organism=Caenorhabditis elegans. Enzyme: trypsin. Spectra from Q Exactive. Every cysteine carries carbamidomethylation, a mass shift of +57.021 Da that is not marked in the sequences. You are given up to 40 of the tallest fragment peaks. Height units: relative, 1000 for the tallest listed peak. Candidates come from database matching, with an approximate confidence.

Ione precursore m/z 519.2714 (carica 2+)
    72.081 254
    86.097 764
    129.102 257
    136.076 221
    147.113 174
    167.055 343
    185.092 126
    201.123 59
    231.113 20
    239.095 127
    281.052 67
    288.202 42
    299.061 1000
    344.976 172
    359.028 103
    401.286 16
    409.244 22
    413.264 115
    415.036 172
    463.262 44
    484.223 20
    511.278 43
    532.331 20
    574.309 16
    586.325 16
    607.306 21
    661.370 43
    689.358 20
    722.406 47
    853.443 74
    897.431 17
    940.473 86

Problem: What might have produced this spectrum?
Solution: PSMAEIYVK
Probability: 99%

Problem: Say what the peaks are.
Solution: 72.081 V immonium, 86.097 L/I immonium, 129.102 y1-18, 136.076 Y immonium, 147.113 y1, 185.092 b2, 409.244 y3, 722.406 y6, 853.443 y7, 940.473 y8